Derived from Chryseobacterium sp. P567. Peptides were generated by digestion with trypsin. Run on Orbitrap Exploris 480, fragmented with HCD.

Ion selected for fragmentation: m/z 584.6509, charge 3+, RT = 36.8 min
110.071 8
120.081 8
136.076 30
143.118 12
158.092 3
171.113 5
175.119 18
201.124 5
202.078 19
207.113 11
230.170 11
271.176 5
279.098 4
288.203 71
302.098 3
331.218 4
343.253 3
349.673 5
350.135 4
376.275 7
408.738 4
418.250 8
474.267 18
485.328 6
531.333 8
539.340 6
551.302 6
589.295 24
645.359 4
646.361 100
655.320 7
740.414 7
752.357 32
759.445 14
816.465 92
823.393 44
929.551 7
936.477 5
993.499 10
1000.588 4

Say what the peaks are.
175.12 y1+ | 288.20 y2+ | 474.27 y4+ | 589.30 y5+ | 752.36 y6+ | 823.39 y7+ | 936.48 y8+ | 993.50 y9+ | 331.22 b1+ | 418.25 b2+ | 531.33 b3+ | 646.36 b4+ | 759.45 b5+ | 816.47 b6+ | 929.55 b7+ | 1000.59 b8+ | 158.09 y1-NH3+ | 271.18 y2-NH3+ | 143.12 internal IG-CO | 171.11 internal IG | 201.12 internal SL | 279.10 internal YD | 302.10 internal DAD | 350.14 internal AYD | 136.08 imm Y | 230.17 cleaved tag

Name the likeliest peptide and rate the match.
1) [TMT6plex]-TSLDIGIAYDADLR (99%)